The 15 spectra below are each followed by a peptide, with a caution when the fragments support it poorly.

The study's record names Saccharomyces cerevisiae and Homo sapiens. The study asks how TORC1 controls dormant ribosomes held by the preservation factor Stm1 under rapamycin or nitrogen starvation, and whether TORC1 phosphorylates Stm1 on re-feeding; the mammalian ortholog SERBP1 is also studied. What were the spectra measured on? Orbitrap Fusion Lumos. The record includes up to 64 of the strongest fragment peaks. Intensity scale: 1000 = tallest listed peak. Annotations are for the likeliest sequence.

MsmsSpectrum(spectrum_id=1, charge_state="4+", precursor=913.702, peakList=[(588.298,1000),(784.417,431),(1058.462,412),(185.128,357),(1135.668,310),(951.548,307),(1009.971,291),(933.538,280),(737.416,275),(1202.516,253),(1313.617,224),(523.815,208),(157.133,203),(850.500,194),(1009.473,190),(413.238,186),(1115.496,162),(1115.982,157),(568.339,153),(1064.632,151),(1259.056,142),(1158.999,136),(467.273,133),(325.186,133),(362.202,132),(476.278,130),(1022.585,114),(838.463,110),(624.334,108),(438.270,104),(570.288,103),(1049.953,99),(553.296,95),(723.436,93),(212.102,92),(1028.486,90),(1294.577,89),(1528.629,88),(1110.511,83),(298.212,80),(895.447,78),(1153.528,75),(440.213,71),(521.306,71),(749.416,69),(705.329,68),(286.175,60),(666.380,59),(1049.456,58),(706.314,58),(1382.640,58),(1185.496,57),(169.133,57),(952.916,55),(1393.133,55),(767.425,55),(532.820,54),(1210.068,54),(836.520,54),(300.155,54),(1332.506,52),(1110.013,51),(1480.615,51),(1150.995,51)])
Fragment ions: 157.133 a2, 185.128 b2, 212.102 int PN, 286.175 int TLA, 298.212 b3, 300.155 int ALD, 325.186 int PNL, 362.202 y4, 413.238 b4, 438.270 int PNLI, 440.213 int LDPN, 570.288 y6-H2O, 588.298 y6, 624.334 b6, 737.416 b7, 784.417 y8, 850.500 b8, 895.447 y9-H2O, 933.538 b9-H2O, 951.548 b9, 952.916 y18++, 1009.473 y20-H3PO4++, 1009.971 y20-H3PO4++ iso1, 1028.486 y10, 1049.456 y20-H2O++, 1049.953 y20-NH3++, 1058.462 y20++, 1064.632 b10, 1110.013 y22-H3PO4++, 1110.511 y22-H3PO4++ iso1, 1135.668 b11, 1153.528 y23-H3PO4++, 1158.999 y22++, 1202.516 y23++, 1259.056 y24++, 1294.577 y25++, 1313.617 y13, 1382.640 y14-H3PO4, 1393.133 y27-NH3++, 1480.615 y14
Peptide matches:
  LALDPNLITLALSSNPNSSLHS(+79.97)PTSDEPVPESAGK, 90%

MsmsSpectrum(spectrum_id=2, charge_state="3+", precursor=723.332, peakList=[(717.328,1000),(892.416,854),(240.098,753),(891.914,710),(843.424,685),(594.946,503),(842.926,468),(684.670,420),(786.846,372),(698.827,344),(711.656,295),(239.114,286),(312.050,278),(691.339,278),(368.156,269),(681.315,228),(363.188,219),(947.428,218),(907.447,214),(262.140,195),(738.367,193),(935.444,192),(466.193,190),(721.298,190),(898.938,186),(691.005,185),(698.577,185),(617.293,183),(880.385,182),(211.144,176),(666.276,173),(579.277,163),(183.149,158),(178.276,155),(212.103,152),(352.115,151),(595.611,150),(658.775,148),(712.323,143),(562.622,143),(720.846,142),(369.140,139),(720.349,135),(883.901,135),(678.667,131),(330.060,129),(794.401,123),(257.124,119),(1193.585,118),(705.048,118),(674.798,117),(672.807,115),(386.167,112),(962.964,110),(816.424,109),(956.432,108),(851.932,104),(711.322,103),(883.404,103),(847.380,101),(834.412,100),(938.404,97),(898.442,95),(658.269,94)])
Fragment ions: 183.149 int PL-CO, 211.144 int PL, 239.114 b2-H2O, 240.098 b2-NH3, 257.124 b2, 262.140 y2, 363.188 y3, 368.156 b3-H2O, 369.140 b3-NH3, 386.167 b3, 466.193 b4-NH3, 579.277 b5-NH3, 594.946 y15+++, 666.276 y11++, 681.315 y12-H3PO4++, 717.328 precursor-H2O+++, 721.298 y12-H2O++, 786.846 y13++, 794.401 y14-H3PO4++, 842.926 y15-H3PO4++, 843.424 y15-H3PO4++ iso1, 883.404 y15-NH3++, 883.901 y15-NH3++ iso1, 891.914 y15++, 892.416 y15++ iso1, 907.447 y16-H3PO4++, 947.428 y16-H2O++, 956.432 y16++
Peptide matches:
  QQEPLIQNRTGNQS(+79.97)MTDK, 80%
  QQEPLIQNRT(+79.97)GNQSMTDK, 5%
These differ only in where the modification sits.

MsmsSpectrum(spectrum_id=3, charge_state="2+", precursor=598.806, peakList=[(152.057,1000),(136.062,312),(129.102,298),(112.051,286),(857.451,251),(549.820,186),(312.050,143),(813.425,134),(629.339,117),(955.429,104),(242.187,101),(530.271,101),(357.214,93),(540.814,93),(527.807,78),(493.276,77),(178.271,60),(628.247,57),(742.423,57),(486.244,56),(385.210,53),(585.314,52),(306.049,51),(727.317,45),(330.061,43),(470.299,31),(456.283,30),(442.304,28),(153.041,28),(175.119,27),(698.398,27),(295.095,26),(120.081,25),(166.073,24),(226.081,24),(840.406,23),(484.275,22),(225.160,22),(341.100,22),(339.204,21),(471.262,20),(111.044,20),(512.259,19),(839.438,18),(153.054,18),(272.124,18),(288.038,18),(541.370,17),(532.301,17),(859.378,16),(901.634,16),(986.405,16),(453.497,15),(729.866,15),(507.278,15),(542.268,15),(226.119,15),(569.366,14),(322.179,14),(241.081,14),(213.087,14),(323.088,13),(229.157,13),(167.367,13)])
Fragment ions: 175.119 y1, 225.160 b2-NH3, 242.187 b2, 339.204 b3-H2O, 357.214 b3, 385.210 int DIVG, 442.304 a4, 456.283 int KDIV, 470.299 b4, 493.276 y9-H3PO4++, 530.271 y5-H3PO4, 541.370 a5, 542.268 y9++, 549.820 precursor-H3PO4++, 569.366 b5, 628.247 y5, 629.339 y6-H3PO4, 727.317 y6, 742.423 y7-H3PO4, 840.406 y7, 857.451 y8-H3PO4, 955.429 y8
Peptide matches:
  LKDIVGQTS(+79.97)R, 60%
  LKDIVGQT(+79.97)SR, 40%
These differ only in where the modification sits.

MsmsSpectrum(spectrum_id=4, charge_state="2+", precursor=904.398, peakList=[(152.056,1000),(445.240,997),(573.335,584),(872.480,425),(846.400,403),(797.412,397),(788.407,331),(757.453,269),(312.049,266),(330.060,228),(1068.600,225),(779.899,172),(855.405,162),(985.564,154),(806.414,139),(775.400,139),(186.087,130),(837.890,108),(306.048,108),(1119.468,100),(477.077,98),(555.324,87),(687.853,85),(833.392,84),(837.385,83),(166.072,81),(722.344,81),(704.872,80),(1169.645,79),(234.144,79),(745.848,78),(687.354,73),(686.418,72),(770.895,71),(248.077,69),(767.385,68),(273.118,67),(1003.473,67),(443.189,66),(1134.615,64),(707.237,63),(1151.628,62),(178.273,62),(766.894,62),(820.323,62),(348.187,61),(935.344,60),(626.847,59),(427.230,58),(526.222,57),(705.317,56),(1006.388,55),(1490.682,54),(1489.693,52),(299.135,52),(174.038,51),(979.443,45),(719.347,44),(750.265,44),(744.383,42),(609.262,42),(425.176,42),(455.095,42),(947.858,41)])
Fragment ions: 186.087 b2, 234.144 y2, 273.118 b3, 299.135 int PNS, 348.187 y3, 427.230 y4-H2O, 443.189 b5-H3PO4, 445.240 y4, 555.324 y5-H2O, 573.335 y5, 686.418 y6, 719.347 y13-H3PO4++, 757.453 y7, 855.405 precursor-H3PO4++, 872.480 y8, 985.564 y9, 1068.600 y10-H3PO4, 1169.645 y11-H3PO4
Peptide matches:
  ANSS(+79.97)TTT(+79.97)LDAIKPNSK, 55%
  ANSST(+79.97)TT(+79.97)LDAIKPNSK, 20%
  ANSS(+79.97)TT(+79.97)TLDAIKPNSK, 10%
  ANSST(+79.97)T(+79.97)TLDAIKPNSK, 5%
These differ only in where the modification sits.

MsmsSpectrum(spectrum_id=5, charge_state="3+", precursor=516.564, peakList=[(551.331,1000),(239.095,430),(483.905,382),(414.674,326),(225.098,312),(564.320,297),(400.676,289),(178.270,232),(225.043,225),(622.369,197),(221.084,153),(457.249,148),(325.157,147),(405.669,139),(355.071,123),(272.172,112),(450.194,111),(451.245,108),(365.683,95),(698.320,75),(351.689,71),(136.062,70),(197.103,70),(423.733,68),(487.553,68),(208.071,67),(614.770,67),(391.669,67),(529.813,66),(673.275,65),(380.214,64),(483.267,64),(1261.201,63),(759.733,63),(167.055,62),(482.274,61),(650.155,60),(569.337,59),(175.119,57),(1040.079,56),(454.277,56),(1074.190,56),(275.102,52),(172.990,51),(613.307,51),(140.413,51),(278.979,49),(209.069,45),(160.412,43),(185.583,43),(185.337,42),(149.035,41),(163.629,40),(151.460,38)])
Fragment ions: 175.119 y1, 197.103 a2, 225.098 b2, 272.172 y2, 325.157 y5++, 365.683 b7-H3PO4++, 380.214 y7-H3PO4++, 405.669 b7-H2O++, 414.674 b7++, 423.733 y8-H3PO4++, 450.194 b8++, 454.277 y4-H3PO4, 483.905 precursor-H3PO4+++, 487.553 y12+++, 529.813 y10-H3PO4++, 551.331 y5-H3PO4, 613.307 y11-H3PO4++, 622.369 y6-H3PO4, 673.275 b6-H2O
Peptide matches:
  SHS(+79.97)LVSHAPS(+79.97)IPR, 95%
  SHSLVS(+79.97)HAPS(+79.97)IPR, 5%
These differ only in where the modification sits.

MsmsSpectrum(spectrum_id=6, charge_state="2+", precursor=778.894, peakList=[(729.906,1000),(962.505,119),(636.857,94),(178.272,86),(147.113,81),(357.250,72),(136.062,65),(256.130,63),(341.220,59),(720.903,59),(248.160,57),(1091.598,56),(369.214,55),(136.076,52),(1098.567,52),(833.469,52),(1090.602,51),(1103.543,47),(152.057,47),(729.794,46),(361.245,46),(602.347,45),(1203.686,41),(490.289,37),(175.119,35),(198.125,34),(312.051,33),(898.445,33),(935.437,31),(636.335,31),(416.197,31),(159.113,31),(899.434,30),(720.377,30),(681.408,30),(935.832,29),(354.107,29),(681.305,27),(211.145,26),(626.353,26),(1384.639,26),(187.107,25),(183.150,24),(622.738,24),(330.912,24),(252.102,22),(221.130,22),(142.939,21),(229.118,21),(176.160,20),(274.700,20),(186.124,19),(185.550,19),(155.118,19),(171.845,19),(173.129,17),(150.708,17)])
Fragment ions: 147.113 y1, 159.113 a2, 187.107 b2, 248.160 y2, 256.130 b3-H3PO4, 354.107 b3, 361.245 y3, 369.214 b4-H3PO4, 490.289 y4, 602.347 y10++, 626.353 b6-H3PO4, 636.857 y11-H3PO4++, 720.377 y6, 729.906 precursor-H3PO4++, 833.469 y7, 962.505 y8, 1090.602 y9, 1091.598 y9 iso1, 1098.567 b10-H3PO4, 1203.686 y10
Peptide matches:
  SVS(+79.97)LKEITEELTK, 95%

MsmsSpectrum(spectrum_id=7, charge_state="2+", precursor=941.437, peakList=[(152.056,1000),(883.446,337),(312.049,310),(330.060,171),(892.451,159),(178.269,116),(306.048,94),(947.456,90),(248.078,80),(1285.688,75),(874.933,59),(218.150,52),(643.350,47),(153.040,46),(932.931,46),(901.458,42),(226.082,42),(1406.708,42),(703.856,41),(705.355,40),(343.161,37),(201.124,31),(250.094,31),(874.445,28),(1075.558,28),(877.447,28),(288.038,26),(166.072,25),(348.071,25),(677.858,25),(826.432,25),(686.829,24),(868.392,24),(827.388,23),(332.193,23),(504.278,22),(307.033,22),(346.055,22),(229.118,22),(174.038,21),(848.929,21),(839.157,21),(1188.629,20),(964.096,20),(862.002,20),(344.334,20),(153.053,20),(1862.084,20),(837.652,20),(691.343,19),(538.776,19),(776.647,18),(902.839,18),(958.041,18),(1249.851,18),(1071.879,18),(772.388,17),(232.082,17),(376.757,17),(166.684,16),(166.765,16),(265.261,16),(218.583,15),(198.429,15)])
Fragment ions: 201.124 a2, 218.150 y2, 229.118 b2, 332.193 y3, 343.161 b3, 504.278 y5, 643.350 y13++, 677.858 y14-H3PO4++, 691.343 b14-H3PO4++, 705.355 y8, 827.388 y16++, 868.392 b17++, 874.933 y17-H2O++, 892.451 precursor-H3PO4++, 932.931 precursor-NH3++, 947.456 y10, 1075.558 y11, 1188.629 y12, 1285.688 y13
Peptide matches:
  DINSS(+79.97)PLKNQGGSTANAK, 95%

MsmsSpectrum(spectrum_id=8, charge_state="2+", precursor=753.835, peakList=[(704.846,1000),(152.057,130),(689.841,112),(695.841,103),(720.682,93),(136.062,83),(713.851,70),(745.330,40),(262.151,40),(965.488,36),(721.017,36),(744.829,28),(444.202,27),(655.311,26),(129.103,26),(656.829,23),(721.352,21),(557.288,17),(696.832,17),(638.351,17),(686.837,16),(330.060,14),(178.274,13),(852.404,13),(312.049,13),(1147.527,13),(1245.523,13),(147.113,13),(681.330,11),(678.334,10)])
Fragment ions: no ion series assigned
Peptide matches: no reliable match

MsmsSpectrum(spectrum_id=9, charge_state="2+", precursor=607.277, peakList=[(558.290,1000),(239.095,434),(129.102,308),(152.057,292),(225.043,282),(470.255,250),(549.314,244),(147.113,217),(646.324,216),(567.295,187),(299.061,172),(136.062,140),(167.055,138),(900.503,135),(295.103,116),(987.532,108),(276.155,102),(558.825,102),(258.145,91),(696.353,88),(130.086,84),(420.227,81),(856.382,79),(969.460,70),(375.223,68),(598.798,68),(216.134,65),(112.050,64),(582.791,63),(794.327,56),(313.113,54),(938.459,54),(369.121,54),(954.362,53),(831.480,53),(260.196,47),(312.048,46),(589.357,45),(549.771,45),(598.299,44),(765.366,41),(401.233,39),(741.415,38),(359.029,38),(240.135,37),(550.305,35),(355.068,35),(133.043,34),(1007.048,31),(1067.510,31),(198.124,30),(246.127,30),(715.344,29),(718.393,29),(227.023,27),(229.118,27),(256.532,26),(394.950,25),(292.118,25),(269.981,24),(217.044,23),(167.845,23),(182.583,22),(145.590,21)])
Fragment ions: 129.102 y1-H2O, 130.086 y1-NH3, 133.043 imm C(cam), 147.113 y1, 260.196 y2, 401.233 b3, 420.227 y3, 470.255 b4-H3PO4, 558.290 precursor-H3PO4++, 646.324 y5, 696.353 b6-H3PO4, 715.344 y6-H3PO4, 794.327 b6, 856.382 b7-H3PO4, 954.362 b7, 969.460 b8-H3PO4
Peptide matches:
  RIMS(+79.97)PEC(+57.02)LK, 99%

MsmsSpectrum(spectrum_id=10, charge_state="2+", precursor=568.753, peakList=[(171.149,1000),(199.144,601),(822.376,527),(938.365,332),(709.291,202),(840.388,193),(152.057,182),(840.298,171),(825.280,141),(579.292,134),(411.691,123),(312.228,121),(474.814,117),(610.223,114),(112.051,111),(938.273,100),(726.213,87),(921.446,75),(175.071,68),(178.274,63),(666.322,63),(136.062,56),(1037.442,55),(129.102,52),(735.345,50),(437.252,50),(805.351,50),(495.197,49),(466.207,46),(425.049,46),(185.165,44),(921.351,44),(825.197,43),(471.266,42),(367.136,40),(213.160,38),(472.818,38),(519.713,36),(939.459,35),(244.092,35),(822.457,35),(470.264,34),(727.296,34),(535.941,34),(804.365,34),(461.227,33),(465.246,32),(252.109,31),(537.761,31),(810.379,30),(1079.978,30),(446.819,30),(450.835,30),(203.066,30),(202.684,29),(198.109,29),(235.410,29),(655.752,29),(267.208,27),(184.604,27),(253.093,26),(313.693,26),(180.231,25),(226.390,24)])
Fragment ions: 171.149 a2, 175.071 y2-H3PO4, 185.165 int VL-CO, 199.144 b2, 213.160 int VL, 252.109 int HN, 253.093 int DH, 312.228 b3, 367.136 int DHN, 465.246 int LVDH, 466.207 int VDHN, 726.213 y6, 727.296 y7-H3PO4, 825.280 y7, 840.388 y8-H3PO4, 921.351 y8-NH3, 938.365 y8, 939.459 y9-H3PO4, 1037.442 y9
Peptide matches:
  VVLVDHNSSS(+79.97), 50%
  VVLVDHNS(+79.97)SS, 25%
  VVLVDHNSS(+79.97)S, 25%
These differ only in where the modification sits.

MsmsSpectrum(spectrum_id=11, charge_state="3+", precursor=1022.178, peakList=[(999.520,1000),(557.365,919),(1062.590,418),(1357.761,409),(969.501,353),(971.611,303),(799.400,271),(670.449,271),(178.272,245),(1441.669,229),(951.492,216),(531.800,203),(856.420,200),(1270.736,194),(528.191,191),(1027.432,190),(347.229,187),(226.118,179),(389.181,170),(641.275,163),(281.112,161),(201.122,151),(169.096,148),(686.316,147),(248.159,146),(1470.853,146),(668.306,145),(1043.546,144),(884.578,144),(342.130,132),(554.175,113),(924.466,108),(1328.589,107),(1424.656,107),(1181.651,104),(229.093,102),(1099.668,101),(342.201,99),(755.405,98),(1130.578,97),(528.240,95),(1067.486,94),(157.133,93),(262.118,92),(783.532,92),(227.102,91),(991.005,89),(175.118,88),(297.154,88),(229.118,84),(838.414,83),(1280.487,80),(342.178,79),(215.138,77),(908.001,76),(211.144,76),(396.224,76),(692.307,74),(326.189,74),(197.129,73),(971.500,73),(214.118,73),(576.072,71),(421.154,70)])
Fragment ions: 197.129 int TI-H2O, 201.122 int SI, 211.144 int IP, 215.138 int TI, 227.102 int PE, 248.159 y2, 342.130 int PED, 347.229 y3, 528.191 int PEDGE, 557.365 y5, 641.275 int PEDGEL, 670.449 y6, 686.316 b7-H3PO4, 783.532 y7, 799.400 b8-H3PO4, 856.420 b9-H3PO4, 884.578 y8, 969.501 b10-H3PO4, 971.611 y9, 991.005 y19-NH3++, 999.520 y19++, 1067.486 b10, 1099.668 y10, 1270.736 y12, 1357.761 y13, 1470.853 y14
Peptide matches:
  MS(+79.97)PTSSIIGIPEDGELSGNQSTILPIVTK, 45%
  MSPTSS(+79.97)IIGIPEDGELSGNQSTILPIVTK, 25%
  MSPTS(+79.97)SIIGIPEDGELSGNQSTILPIVTK, 20%
  MSPT(+79.97)SSIIGIPEDGELSGNQSTILPIVTK, 5%
These differ only in where the modification sits.

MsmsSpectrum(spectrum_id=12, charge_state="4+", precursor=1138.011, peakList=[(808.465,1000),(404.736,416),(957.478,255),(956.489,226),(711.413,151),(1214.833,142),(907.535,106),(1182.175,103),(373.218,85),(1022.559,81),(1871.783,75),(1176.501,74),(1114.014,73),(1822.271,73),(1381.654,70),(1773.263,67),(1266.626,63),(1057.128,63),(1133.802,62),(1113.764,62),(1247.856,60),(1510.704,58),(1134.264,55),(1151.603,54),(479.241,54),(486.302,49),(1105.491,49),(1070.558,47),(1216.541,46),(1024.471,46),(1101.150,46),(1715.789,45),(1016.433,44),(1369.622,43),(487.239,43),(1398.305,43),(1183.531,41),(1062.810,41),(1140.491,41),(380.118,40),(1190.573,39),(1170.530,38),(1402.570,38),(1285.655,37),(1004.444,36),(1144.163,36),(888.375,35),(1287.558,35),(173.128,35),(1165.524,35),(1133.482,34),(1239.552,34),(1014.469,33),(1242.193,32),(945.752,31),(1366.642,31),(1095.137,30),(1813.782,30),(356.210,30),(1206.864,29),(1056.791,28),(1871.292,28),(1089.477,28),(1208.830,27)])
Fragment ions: no ion series assigned
Peptide matches: not identified

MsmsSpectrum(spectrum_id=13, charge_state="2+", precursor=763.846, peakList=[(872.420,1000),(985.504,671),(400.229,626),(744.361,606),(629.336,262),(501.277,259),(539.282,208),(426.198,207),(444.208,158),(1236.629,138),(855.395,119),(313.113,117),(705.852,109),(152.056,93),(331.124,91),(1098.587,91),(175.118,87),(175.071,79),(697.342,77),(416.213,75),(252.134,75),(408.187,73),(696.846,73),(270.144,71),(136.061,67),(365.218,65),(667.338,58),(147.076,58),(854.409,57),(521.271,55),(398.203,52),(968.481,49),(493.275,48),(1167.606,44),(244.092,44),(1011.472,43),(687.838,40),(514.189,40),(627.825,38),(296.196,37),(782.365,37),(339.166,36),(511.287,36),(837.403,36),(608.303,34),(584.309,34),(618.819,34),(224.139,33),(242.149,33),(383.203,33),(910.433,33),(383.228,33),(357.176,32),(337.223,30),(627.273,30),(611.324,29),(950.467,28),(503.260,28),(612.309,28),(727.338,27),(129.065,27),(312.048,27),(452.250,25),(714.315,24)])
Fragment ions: 147.076 a2, 175.071 b2, 175.118 y1, 242.149 int LQ, 244.092 b3-H2O, 331.124 b4-H3PO4, 357.176 int LQD, 383.203 y3-NH3, 400.229 y3, 444.208 b5-H3PO4, 501.277 y4, 584.309 y10-H3PO4++, 611.324 y5-H2O, 612.309 y5-NH3, 627.825 y11-H3PO4++, 629.336 y5, 727.338 y6-NH3, 744.361 y6, 854.409 y7-H2O, 855.395 y7-NH3, 872.420 y7, 968.481 y8-NH3, 985.504 y8, 1098.587 y9, 1167.606 y10-H3PO4
Peptide matches:
  SSSS(+79.97)LLQDQTPQR, 90%
  SSS(+79.97)SLLQDQTPQR, 5%
These differ only in where the modification sits.

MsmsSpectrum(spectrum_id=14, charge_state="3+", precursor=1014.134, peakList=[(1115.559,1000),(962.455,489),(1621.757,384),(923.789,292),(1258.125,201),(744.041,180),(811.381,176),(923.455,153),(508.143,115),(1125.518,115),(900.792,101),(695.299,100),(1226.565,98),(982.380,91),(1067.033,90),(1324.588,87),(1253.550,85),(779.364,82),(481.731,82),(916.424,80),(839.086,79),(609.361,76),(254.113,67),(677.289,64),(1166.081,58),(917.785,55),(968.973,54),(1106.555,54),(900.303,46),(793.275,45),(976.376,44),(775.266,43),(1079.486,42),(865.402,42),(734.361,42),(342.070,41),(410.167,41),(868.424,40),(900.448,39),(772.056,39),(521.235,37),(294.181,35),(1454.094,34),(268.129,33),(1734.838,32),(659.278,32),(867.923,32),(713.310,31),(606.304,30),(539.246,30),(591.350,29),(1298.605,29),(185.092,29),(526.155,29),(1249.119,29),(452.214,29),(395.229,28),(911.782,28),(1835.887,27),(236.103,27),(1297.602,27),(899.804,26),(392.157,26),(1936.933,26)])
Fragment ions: 185.092 int PS, 294.181 int PPV, 342.070 b3, 395.229 int TPPV, 508.143 b5-H2O, 526.155 b5, 609.361 int PPVTTL, 713.310 b8-H3PO4, 779.364 y7, 793.275 b8-H2O, 811.381 y15++, 867.923 y16++, 868.424 y16++ iso1, 900.448 y26+++, 900.792 y26+++ iso1, 916.424 y8, 968.973 y18++, 1067.033 y20++, 1079.486 y9, 1106.555 y21-H2O++, 1115.559 y21++, 1166.081 y22++, 1249.119 y24-H2O++, 1253.550 y11, 1258.125 y24++, 1324.588 y12, 1621.757 y15, 1734.838 y16, 1835.887 y17, 1936.933 y18
Peptide matches:
  SSS(+79.97)PSPSTPPVTTLPSLASSYHSNTQSSR, 55%
  S(+79.97)SSPSPSTPPVTTLPSLASSYHSNTQSSR, 25%
  SS(+79.97)SPSPSTPPVTTLPSLASSYHSNTQSSR, 15%
These differ only in where the modification sits.

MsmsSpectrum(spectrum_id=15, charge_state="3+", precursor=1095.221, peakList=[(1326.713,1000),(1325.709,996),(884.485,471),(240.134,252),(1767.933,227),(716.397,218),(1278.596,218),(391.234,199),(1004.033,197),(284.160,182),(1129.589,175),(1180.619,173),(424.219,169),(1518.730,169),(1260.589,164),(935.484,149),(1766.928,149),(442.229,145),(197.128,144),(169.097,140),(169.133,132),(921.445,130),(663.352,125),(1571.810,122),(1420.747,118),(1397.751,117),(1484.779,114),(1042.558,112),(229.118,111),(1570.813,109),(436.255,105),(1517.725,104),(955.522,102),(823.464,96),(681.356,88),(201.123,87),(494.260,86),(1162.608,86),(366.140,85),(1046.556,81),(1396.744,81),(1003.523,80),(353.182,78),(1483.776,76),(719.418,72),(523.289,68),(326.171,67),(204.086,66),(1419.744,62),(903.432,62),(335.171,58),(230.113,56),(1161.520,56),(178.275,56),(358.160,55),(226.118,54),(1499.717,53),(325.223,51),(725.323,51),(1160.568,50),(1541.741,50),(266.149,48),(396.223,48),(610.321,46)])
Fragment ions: no ion series assigned
Peptide matches: none found